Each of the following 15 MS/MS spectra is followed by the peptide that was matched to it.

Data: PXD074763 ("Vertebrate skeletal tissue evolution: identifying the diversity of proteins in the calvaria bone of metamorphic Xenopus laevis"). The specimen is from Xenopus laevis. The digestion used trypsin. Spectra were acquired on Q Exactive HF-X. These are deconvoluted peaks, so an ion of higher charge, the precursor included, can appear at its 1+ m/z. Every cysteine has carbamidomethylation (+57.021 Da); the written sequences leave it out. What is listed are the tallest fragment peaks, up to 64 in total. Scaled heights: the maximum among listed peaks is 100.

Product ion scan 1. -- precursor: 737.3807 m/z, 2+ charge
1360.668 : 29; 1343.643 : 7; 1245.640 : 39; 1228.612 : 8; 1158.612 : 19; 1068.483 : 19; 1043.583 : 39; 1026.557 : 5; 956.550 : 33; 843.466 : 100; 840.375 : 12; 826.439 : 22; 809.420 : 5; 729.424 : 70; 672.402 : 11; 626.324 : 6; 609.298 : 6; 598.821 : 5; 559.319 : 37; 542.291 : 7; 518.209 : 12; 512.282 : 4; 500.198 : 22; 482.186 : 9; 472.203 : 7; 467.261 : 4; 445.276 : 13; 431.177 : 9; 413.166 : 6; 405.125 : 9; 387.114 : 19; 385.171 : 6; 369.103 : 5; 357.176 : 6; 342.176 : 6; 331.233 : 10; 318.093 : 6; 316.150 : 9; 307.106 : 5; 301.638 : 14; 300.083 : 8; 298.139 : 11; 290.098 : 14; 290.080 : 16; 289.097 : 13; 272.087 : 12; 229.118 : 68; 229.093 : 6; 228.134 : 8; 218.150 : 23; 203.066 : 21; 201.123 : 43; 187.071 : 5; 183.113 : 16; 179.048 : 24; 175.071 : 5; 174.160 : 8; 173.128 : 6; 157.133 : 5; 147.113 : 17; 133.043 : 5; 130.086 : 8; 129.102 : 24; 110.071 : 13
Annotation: 147.11: y1 | 218.15: y2 | 331.23: y3 | 445.28: y4 | 559.32: y5 | 672.40: y6 | 729.42: y7 | 843.47: y8 | 956.55: y9 | 1043.58: y10 | 1158.61: y11 | 1245.64: y12 | 1360.67: y13 | 229.12: b2 | 316.15: b3 | 431.18: b4 | 518.21: b5 | 129.10: y1-18 | 130.09: y1-17 | 542.29: y5-17 | 826.44: y8-17 | 1026.56: y10-17 | 1228.61: y12-17 | 1343.64: y13-17 | 298.14: b3-18 | 413.17: b4-18 | 500.20: b5-18 | 201.12: a2 | 175.07: internal-DS-28 | 203.07: internal-DS | 228.13: internal-LN | 229.09: internal-NN | 272.09: internal-SDS-18 | 290.10: internal-SDS | 300.08: internal-DSD-18 | 318.09: internal-DSD | 342.18: internal-LNN | 405.13: internal-DSDS
Call: IDSDSLNGLNNLAK
Match probability: 0.99
Organism: Xenopus laevis

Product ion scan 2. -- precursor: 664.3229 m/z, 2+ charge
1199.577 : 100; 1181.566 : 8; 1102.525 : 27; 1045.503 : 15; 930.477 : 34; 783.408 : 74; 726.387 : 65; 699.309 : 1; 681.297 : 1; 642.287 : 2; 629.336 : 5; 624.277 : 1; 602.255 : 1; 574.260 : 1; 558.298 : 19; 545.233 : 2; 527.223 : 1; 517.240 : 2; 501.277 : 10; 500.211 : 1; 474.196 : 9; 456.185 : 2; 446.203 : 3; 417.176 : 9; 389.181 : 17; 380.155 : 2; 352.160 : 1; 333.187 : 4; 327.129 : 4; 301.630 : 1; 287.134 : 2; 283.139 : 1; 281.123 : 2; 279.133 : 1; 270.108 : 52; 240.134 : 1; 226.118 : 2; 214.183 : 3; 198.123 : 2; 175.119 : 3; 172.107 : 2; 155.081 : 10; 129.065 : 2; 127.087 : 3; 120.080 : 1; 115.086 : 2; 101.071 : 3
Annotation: 175.12: y1 | 333.19: y3 | 501.28: y5 | 558.30: y6 | 629.34: y7 | 726.39: y8 | 783.41: y9 | 930.48: y10 | 1045.50: y11 | 1102.53: y12 | 1199.58: y13 | 129.07: b2 | 226.12: b3 | 283.14: b4 | 545.23: b6 | 602.26: b7 | 699.31: b8 | 1181.57: y13-18 | 380.16: b5-18 | 527.22: b6-18 | 681.30: b8-18 | 101.07: a2 | 198.12: a3 | 517.24: a6 | 574.26: a7 | 127.09: internal-PG-28 | 155.08: internal-PG | 270.11: internal-PGD | 417.18: internal-PGDF | 474.20: internal-PGDFG | 120.08: imm(F)
Call: GAPGDFGPAGPAGTR
Match probability: 0.99

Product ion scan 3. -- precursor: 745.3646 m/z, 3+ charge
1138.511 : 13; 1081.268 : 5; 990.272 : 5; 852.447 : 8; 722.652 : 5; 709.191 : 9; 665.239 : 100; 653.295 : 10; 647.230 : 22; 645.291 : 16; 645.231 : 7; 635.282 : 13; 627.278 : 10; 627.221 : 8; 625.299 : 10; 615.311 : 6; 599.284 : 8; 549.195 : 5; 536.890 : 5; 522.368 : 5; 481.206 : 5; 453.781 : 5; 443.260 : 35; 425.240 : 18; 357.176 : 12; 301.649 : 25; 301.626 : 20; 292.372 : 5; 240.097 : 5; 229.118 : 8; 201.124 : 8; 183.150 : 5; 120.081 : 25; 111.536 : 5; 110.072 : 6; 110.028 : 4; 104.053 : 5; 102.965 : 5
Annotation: 443.26: y4 | 615.31: y6 | 1138.51: y10 | 635.28: y11^2 | 229.12: b2 | 357.18: b3 | 852.45: b8 | 201.12: a2 | 425.24: internal-PIVD | 104.05: imm(M) | 120.08: imm(F)
Call: VEQAPIVDIMFNDFGDPAQK
Match probability: 0.90

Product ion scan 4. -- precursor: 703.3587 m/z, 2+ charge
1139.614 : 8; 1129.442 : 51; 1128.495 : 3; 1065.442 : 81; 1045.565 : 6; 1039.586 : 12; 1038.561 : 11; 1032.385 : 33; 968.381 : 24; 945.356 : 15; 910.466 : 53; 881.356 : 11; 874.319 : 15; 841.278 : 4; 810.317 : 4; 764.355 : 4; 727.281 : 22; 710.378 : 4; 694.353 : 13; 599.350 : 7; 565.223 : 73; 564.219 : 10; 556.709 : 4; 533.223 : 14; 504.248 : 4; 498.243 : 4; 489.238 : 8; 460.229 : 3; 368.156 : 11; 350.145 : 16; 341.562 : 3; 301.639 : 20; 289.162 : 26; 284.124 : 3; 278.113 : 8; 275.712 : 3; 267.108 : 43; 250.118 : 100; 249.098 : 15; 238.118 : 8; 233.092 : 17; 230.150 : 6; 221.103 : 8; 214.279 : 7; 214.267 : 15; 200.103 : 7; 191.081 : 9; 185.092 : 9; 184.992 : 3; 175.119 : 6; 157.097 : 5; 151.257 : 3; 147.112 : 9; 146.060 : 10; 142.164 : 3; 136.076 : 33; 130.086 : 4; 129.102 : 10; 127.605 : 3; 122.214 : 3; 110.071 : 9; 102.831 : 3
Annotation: 147.11: y1 | 910.47: y7 | 1038.56: y8 | 1139.61: y9 | 267.11: b2 | 368.16: b3 | 129.10: y1-18 | 130.09: y1-17 | 249.10: b2-18 | 350.15: b3-18 | 694.35: parent-18^2 | 504.25: internal-FENL | 110.07: imm(H) | 136.08: imm(Y)
Call: EHTKPYFENLK
Match probability: 0.90
Organism: Xenopus laevis

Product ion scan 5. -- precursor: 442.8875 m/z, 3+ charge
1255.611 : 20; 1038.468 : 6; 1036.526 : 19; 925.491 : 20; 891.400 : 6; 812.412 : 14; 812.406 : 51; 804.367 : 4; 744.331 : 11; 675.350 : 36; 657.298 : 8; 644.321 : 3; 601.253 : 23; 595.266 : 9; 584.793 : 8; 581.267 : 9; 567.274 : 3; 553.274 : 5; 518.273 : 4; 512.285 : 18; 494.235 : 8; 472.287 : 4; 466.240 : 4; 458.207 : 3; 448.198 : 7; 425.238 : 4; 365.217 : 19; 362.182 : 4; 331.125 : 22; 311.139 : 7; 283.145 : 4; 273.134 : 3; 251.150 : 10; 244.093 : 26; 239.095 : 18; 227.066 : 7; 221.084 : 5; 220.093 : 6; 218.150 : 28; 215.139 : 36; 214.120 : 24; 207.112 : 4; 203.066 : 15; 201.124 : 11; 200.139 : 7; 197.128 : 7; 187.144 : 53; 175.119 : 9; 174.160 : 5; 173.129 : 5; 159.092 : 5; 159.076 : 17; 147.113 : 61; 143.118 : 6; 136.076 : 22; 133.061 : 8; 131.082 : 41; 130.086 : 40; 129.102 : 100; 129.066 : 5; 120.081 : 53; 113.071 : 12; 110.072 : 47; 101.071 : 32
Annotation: 147.11: y1 | 218.15: y2 | 365.22: y3 | 512.29: y4 | 675.35: y5 | 812.41: y6 | 925.49: y7 | 584.79: y9^2 | 1255.61: y10 | 159.08: b2 | 129.10: y1-18 | 130.09: y1-17 | 200.14: y2-18 | 201.12: y2-17 | 1036.53: y8-17 | 131.08: a2 | 203.07: internal-SD | 244.09: internal-DQ | 251.15: internal-IH | 283.15: internal-YF-28 | 311.14: internal-YF | 331.13: internal-SDQ | 448.20: internal-HYF | 458.21: internal-YFF | 494.24: internal-DQIH | 595.27: internal-HYFF | 101.07: imm(Q) | 110.07: imm(H) | 120.08: imm(F) | 136.08: imm(Y)
Call: ASDQIHYFFAK
Match probability: 0.99

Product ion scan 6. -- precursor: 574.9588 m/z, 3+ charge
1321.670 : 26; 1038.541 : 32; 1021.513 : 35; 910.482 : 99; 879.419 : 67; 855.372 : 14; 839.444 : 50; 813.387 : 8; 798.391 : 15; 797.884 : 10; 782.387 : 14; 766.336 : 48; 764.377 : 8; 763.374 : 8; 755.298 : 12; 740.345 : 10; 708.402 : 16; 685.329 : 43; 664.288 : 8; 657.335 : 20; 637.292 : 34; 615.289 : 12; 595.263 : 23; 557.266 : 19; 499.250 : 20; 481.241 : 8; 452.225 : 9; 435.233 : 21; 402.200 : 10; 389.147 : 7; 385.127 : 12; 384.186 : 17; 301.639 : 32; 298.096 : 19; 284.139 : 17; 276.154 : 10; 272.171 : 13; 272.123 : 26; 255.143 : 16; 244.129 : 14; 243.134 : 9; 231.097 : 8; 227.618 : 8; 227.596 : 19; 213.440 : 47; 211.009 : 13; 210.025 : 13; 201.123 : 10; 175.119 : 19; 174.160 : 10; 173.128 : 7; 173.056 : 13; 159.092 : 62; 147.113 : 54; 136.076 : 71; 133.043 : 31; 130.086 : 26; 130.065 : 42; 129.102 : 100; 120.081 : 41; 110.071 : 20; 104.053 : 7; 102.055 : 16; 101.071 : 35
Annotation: 147.11: y1 | 276.15: y2 | 708.40: y5 | 839.44: y6 | 910.48: y7 | 1038.54: y8 | 1321.67: y10 | 797.88: y13^2 | 402.20: b4 | 499.25: b5 | 685.33: b6 | 813.39: b7 | 129.10: y1-18 | 130.09: y1-17 | 1021.51: y8-17 | 384.19: b4-18 | 481.24: b5-18 | 657.34: a6 | 101.07: imm(Q) | 102.06: imm(E) | 104.05: imm(M) | 136.08: imm(Y) | 159.09: imm(W) | 798.39: y13^2 isotope
Call: KGDTPWQAMLRYEK
Match probability: 0.99

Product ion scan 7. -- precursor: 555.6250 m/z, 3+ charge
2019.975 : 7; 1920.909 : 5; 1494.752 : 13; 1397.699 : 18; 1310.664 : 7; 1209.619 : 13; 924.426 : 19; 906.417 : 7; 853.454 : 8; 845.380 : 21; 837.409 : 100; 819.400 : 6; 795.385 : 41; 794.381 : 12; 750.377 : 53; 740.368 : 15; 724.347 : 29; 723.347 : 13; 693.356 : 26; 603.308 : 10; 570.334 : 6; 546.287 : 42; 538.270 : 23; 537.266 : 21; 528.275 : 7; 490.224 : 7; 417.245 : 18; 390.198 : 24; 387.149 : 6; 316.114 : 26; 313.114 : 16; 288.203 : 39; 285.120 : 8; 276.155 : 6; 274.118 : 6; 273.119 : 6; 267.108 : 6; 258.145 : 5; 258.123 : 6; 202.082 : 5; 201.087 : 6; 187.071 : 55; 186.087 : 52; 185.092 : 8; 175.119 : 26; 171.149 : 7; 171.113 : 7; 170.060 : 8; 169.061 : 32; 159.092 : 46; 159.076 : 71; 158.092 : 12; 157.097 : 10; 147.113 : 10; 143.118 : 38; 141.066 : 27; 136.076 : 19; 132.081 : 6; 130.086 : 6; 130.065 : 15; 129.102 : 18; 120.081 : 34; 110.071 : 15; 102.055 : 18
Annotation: 147.11: y1 | 490.22: y4 | 603.31: y5 | 740.37: y6 | 853.45: y7 | 1209.62: y10 | 1310.66: y11 | 1397.70: y12 | 1494.75: y13 | 171.11: b2 | 129.10: y1-18 | 130.09: y1-17 | 723.35: y6-17 | 795.39: b8-17 | 143.12: a2 | 102.06: imm(E) | 110.07: imm(H)
Call: GLPSTLNELHLDNNK
Match probability: 0.99
Organism: Xenopus laevis

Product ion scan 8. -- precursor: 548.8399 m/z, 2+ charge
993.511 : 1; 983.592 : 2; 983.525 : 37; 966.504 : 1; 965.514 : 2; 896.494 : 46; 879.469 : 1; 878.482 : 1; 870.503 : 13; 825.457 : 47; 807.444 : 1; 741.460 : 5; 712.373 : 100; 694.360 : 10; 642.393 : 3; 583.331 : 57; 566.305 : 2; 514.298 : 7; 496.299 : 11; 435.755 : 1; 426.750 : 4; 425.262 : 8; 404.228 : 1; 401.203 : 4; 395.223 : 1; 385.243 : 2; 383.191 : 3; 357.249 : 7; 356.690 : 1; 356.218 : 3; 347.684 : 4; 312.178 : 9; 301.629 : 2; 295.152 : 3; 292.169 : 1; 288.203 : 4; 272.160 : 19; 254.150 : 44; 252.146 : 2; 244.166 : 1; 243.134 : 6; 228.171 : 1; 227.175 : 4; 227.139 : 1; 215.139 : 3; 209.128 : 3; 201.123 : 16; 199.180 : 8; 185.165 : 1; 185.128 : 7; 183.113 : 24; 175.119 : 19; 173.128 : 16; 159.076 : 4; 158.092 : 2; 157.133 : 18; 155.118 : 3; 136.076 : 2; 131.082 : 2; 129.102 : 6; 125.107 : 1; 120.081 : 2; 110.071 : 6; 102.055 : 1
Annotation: 175.12: y1 | 288.20: y2 | 514.30: y4 | 642.39: y5 | 741.46: y6 | 870.50: y7 | 435.76: y7^2 | 983.59: y8 | 227.18: b2 | 356.22: b3 | 158.09: y1-17 | 426.75: y7-18^2 | 199.18: a2 | 102.06: imm(E)
Call: IIEVKPEIR
Match probability: 0.90

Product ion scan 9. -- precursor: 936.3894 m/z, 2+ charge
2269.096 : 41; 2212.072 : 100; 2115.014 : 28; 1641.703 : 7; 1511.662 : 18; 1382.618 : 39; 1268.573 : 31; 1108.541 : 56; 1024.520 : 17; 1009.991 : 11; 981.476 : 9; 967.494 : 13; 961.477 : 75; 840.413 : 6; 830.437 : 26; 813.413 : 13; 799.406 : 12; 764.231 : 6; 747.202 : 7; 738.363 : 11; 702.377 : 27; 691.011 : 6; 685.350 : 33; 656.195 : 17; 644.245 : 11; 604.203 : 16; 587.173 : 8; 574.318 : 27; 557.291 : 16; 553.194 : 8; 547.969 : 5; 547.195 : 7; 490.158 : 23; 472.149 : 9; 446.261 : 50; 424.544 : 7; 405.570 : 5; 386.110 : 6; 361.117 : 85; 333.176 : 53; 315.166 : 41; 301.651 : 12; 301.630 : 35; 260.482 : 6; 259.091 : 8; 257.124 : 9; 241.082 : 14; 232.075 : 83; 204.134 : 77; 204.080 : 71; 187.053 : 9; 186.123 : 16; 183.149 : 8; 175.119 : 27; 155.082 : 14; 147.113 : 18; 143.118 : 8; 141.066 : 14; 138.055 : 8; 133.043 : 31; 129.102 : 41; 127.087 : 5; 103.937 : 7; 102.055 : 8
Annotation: 147.11: y1 | 204.13: y2 | 333.18: y3 | 446.26: y4 | 574.32: y5 | 702.38: y6 | 830.44: y7 | 961.48: y8 | 1108.54: y9 | 1268.57: y10 | 1382.62: y11 | 1511.66: y12 | 232.08: b2 | 361.12: b3 | 490.16: b4 | 604.20: b5 | 764.23: b6 | 129.10: y1-18 | 186.12: y2-18 | 315.17: y3-18 | 557.29: y5-17 | 685.35: y6-17 | 813.41: y7-17 | 472.15: b4-18 | 587.17: b5-17 | 747.20: b6-17 | 133.04: a1 | 204.08: a2 | 241.08: internal-EE-18 | 257.12: internal-QQ | 259.09: internal-EE | 102.06: imm(E)
Call: CAEENCFMQQQIEGK
Match probability: 0.99

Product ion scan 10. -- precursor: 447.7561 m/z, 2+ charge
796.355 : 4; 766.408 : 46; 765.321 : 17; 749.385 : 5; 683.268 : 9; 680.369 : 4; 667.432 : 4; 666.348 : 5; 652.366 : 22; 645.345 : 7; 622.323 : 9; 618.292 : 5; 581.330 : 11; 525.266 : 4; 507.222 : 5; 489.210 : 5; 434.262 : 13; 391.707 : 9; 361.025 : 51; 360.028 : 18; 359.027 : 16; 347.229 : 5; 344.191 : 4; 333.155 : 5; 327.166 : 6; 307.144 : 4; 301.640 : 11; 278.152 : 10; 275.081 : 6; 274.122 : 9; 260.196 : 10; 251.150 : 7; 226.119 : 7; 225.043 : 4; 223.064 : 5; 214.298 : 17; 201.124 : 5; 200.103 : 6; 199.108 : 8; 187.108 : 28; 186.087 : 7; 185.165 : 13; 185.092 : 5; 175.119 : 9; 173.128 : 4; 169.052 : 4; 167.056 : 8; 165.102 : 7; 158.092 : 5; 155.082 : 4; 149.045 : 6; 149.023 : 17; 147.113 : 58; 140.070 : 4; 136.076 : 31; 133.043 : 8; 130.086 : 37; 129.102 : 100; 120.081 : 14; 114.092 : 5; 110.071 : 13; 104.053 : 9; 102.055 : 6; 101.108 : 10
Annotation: 147.11: y1 | 260.20: y2 | 347.23: y3 | 434.26: y4 | 581.33: y5 | 652.37: y6 | 766.41: y7 | 129.10: y1-18 | 130.09: y1-17 | 749.39: y7-17 | 226.12: b2-17 | 618.29: b6-17 | 101.11: a1 | 333.16: internal-NAF | 120.08: imm(F)
Call: KNAFSSLK
Match probability: 0.99

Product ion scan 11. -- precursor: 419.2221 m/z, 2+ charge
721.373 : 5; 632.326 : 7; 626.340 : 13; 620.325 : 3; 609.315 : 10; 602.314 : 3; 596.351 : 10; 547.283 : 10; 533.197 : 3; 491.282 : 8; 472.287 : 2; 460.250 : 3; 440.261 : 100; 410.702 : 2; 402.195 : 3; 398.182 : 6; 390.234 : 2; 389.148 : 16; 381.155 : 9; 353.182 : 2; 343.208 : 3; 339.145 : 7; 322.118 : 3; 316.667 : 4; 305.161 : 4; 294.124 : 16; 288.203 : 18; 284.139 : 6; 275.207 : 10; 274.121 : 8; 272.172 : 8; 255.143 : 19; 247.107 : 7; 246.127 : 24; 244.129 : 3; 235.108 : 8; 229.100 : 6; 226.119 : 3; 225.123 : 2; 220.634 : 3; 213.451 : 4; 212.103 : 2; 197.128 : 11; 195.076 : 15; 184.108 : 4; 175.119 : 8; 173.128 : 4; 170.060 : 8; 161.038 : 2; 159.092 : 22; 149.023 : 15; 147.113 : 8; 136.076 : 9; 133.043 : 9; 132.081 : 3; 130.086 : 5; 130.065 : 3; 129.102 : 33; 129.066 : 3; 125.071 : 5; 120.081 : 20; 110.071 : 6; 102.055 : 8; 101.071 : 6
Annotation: 175.12: y1 | 272.17: y2 | 343.21: y3 | 440.26: y4 | 220.63: y4^2 | 626.34: y5 | 212.10: b2 | 398.18: b3 | 255.14: y2-17 | 609.32: y5-17 | 305.16: y5-17^2 | 195.08: b2-17 | 381.16: b3-17 | 184.11: a2 | 159.09: imm(W)
Call: NPWPAPR
Match probability: 0.90
Organism: Xenopus laevis

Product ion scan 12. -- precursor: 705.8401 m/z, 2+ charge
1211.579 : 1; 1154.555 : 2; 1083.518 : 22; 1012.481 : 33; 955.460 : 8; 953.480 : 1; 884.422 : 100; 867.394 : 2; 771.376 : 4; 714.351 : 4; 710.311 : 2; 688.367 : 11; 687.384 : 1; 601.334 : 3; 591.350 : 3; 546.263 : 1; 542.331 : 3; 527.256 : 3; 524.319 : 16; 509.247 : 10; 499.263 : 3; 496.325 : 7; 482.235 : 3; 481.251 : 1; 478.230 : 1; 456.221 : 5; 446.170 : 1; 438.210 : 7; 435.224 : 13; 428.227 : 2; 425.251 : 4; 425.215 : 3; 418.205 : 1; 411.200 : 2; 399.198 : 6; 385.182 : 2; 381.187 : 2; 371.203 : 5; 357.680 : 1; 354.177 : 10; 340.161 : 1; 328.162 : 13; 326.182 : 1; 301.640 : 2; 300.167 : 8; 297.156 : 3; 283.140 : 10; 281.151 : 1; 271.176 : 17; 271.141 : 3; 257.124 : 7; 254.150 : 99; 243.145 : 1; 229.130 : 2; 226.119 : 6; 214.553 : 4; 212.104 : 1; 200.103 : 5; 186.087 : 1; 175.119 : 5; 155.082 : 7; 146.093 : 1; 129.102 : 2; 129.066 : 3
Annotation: 175.12: y1 | 418.21: y4 | 884.42: y10 | 955.46: y11 | 478.23: y11^2 | 1012.48: y12 | 1083.52: y13 | 1154.56: y14 | 1211.58: y15 | 129.07: b2 | 200.10: b3 | 257.12: b4 | 328.16: b5 | 399.20: b6 | 456.22: b7 | 527.26: b8 | 385.18: y9-18^2 | 867.39: y10-17 | 381.19: b6-18 | 438.21: b7-18 | 509.25: b8-18 | 229.13: a4 | 300.17: a5 | 371.20: a6 | 428.23: a7 | 499.26: a8 | 155.08: internal-PG | 226.12: internal-GAP | 271.14: internal-AAGA | 283.14: internal-GAPG | 297.16: internal-AGAP
Call: GAAGAAGAPGPAGSAGDR
Match probability: 0.99

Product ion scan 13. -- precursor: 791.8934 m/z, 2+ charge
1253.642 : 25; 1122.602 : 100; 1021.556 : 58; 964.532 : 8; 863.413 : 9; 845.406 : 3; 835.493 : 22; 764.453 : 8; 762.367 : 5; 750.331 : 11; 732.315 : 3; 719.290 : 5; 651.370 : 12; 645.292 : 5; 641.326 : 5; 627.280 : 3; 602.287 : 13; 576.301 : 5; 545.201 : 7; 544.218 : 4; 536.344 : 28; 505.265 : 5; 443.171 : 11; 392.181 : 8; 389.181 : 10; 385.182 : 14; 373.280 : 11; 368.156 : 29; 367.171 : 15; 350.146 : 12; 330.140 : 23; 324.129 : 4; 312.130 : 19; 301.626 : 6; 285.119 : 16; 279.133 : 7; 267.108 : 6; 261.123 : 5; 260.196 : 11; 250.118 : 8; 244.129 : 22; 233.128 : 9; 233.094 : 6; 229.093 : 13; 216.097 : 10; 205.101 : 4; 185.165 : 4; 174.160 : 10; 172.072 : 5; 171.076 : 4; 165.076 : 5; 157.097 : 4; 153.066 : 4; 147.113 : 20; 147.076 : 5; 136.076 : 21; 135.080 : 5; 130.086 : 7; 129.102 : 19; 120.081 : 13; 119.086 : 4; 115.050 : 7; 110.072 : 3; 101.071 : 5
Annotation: 147.11: y1 | 260.20: y2 | 373.28: y3 | 536.34: y4 | 651.37: y5 | 764.45: y6 | 835.49: y7 | 964.53: y8 | 1021.56: y9 | 1122.60: y10 | 1253.64: y11 | 115.05: b2 | 229.09: b3 | 330.14: b4 | 129.10: y1-18 | 130.09: y1-17 | 312.13: b4-18 | 443.17: b5-18 | 544.22: b6-18 | 545.20: b6-17 | 172.07: internal-GN | 205.10: internal-TM-28 | 216.10: internal-NT | 233.09: internal-TM | 392.18: internal-LDY | 505.27: internal-LDYL | 136.08: imm(Y)
Call: GGNTMTGEALDYLIK
Match probability: 0.99

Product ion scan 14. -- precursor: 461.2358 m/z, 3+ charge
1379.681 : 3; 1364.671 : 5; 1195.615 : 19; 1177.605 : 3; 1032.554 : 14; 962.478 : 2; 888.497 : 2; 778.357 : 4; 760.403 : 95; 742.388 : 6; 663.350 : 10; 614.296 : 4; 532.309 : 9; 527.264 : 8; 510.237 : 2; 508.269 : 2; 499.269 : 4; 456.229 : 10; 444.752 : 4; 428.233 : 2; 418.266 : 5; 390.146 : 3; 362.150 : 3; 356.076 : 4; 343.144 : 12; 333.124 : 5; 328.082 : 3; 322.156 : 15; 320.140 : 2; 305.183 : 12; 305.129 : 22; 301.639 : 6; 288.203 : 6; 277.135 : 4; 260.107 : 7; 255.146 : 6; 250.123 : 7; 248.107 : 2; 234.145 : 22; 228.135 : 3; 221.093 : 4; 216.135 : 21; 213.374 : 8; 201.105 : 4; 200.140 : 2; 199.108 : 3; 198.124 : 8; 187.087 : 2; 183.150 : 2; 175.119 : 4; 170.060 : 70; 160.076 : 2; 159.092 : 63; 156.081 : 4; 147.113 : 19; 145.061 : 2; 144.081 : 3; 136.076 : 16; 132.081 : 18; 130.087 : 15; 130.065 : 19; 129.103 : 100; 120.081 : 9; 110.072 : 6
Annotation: 147.11: y1 | 234.15: y2 | 305.18: y3 | 418.27: y4 | 532.31: y5 | 663.35: y6 | 760.40: y7 | 888.50: y8 | 444.75: y8^2 | 1032.55: y10 | 1195.62: y11 | 129.10: y1-18 | 130.09: y1-17 | 216.14: y2-18 | 742.39: y7-18 | 508.27: y10-17^2 | 1177.61: y11-18 | 322.16: a2 | 145.06: internal-GS | 200.14: internal-NL-28 | 221.09: internal-YG | 228.14: internal-NL | 343.14: internal-PMN | 456.23: internal-PMNL | 527.26: internal-PMNLA | 614.30: internal-PMNLAS | 136.08: imm(Y) | 159.09: imm(W)
Call: WYGSKPMNLASK
Match probability: 0.99
Organism: Xenopus laevis

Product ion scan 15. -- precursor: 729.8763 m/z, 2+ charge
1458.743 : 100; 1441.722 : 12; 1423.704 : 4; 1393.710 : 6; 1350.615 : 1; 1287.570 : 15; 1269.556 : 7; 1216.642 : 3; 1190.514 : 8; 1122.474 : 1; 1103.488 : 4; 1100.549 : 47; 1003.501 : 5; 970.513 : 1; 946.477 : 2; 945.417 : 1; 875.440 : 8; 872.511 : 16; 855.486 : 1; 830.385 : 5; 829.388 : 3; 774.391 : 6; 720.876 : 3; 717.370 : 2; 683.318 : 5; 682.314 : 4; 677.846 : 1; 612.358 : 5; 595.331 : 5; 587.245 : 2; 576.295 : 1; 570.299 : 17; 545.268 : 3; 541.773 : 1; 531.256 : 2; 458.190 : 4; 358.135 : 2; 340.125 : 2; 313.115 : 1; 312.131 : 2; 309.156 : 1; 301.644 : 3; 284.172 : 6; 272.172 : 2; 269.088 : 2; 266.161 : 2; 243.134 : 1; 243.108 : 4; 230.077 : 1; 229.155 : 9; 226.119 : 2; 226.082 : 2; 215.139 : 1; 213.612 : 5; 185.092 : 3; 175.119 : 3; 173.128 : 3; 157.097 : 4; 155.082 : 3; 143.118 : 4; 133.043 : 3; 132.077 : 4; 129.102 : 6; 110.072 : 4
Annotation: 175.12: y1 | 272.17: y2 | 612.36: y5 | 872.51: y7 | 1216.64: y11 | 243.11: b2 | 587.25: b6 | 595.33: y5-17 | 855.49: y7-17 | 970.51: y8-17 | 226.08: b2-17 | 829.39: b8-18 | 720.88: parent-18^2 | 1458.74: parent
Call: NQGTADFLPSRPR
Match probability: 0.90